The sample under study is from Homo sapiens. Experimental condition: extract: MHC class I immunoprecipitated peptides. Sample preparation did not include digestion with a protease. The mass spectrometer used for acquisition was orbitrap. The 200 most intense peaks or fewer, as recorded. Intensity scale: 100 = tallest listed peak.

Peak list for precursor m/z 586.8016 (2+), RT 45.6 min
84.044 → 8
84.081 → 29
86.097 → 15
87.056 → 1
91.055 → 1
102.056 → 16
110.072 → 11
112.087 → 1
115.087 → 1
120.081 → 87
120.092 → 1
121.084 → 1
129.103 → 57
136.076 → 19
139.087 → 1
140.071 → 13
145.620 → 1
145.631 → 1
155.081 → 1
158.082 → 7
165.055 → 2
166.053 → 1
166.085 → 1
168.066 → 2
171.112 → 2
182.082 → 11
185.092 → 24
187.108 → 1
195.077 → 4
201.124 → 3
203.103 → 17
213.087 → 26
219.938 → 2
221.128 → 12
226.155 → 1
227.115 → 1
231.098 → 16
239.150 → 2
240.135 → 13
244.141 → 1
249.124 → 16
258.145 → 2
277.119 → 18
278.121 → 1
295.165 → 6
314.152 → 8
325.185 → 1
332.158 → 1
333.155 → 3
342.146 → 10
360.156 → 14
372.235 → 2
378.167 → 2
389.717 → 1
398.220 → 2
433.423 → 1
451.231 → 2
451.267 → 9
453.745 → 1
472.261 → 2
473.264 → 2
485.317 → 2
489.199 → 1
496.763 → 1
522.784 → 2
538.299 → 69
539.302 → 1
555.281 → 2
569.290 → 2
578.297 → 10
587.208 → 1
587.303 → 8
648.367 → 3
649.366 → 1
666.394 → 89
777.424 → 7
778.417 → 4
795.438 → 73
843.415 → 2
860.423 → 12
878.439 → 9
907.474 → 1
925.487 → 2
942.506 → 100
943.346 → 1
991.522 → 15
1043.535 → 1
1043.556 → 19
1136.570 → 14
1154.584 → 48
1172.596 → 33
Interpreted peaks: [(84.044, "imm E-H2O"), (84.081, "imm K-NH3"), (86.097, "imm L/I"), (102.056, "a1"), (112.087, "imm R-NH3"), (120.081, "imm F"), (121.084, "imm F isotope"), (136.076, "imm Y"), (182.082, "y1"), (203.103, "a2"), (213.087, "b2-H2O"), (221.128, "int(TF-CO)"), (231.098, "b2"), (240.135, "int(EK-H2O)"), (244.141, "int(SR)"), (249.124, "int(TF)"), (258.145, "int(EK)"), (277.119, "int(FE)"), (278.121, "int(FE) isotope"), (295.165, "y2"), (325.185, "y5-NH3++"), (360.156, "b3-H2O"), (372.235, "int(KSR)"), (378.167, "b3"), (398.220, "y6++"), (451.267, "y3"), (485.317, "int(KSRL)"), (489.199, "b4-H2O"), (538.299, "y4"), (539.302, "y4 isotope"), (666.394, "y5"), (777.424, "y6-H2O"), (778.417, "y6-NH3"), (795.438, "y6"), (860.423, "b7-H2O"), (878.439, "b7"), (925.487, "y7-NH3"), (942.506, "y7"), (991.522, "b8"), (1043.556, "y8"), (1172.596, "parent")]
First choice: ETFEKSRLY 99%
Modified residues: none; Theoretical neutral mass: 1171.5873 Da; Error: +1.1 ppm; Share of listed intensity explained: 74%; Bond coverage: 8 of 8; Taxon: Homo sapiens